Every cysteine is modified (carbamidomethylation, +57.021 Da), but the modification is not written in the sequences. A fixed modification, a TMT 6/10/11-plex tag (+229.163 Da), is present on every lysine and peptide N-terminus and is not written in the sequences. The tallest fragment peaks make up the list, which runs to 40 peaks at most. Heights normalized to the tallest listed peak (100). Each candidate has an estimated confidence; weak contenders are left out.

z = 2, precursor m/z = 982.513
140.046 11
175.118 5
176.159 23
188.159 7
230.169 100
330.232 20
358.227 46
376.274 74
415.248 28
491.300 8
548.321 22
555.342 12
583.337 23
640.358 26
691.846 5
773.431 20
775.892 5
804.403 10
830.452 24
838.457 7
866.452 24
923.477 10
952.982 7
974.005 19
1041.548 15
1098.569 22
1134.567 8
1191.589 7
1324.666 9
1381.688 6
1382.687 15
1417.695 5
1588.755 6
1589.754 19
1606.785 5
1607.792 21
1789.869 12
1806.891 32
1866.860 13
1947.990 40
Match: QGPAGPQ[+0.9840]GPNGPQGDK
Assignment confidence: 98%
Also possible: none found
Formula: C78[13C]8H136N22[15N]2O28
Intensity explained: 73%
From protein: Uncharacterized protein (NEMVEDRAFT_v1g204742, A7S046)
Stretches of unproven order: P3-A4, P6-Q7, P9-N10, P12-Q13
Labelled peaks: 376.274: y1 | 491.300: y2 | 548.321: y3 | 773.431: y5 | 830.452: y6 | 1041.548: y8 | 1098.569: y9 | 1324.666: y11 | 1381.688: y12 | 1606.785: y15 | 358.227: b1 | 415.248: b2 | 583.337: b4 | 640.358: b5 | 866.452: b7 | 923.477: b8 | 1134.567: b10 | 1191.589: b11 | 1588.755: b15 | 1589.754: y15-NH3 | 330.232: a1 | 555.342: a4 | 838.457: a7 | 974.005: precursor-NH3++ | 230.169: tag ion

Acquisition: This one is from Nematostella vectensis. The sample: material: decellularized mesoglea (extracellular matrix). Enzyme: trypsin. Measured on Q Exactive.